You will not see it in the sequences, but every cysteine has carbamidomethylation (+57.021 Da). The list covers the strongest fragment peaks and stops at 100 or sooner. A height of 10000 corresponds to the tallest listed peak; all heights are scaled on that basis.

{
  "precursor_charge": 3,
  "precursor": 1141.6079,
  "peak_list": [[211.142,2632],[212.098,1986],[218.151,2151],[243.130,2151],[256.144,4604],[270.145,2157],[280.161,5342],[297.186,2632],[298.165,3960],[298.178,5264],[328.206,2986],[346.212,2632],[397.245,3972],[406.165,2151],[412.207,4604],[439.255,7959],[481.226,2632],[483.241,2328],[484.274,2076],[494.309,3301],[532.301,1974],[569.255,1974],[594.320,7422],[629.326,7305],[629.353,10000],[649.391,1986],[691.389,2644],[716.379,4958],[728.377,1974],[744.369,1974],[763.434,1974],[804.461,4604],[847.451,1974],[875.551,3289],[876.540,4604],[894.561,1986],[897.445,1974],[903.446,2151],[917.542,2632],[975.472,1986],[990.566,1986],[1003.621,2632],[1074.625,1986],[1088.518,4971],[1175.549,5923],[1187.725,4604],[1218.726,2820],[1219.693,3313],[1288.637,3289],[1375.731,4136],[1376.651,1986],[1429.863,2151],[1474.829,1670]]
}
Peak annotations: {"218.151": "y2 +AK", "346.212": "y3 +Q", "532.301": "y4 +W", "629.353": "y5 +P", "716.379": "y6 +S", "1088.518": "y9 +GEW", "1175.549": "y10 +S", "1288.637": "y11 +I", "1218.726": "b12", "298.178": "b3-H2O", "397.245": "b4-H2O", "494.309": "b5-H2O", "876.540": "b9-H2O", "270.145": "int. PTA", "439.255": "int. PIID", "483.241": "int. PWQA"}
Sequence: ITTVPLPTAPNIPIIDYEVSISGEWSPWQAK, 90%
Bonds covered: 9 of 30 | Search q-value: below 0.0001 | Protein: Cytoplasmic dynein 1 heavy chain 1 (DYNC1H1, Q14204) | Location: 2521-2551 | Species: Homo sapiens | Residues whose order the peaks leave open: I1-I12, P13-S20, G23-W25, A30-K31

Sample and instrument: organism=Homo sapiens. For digestion, trypsin was used. For these measurements the instrument was TripleTOF 5600.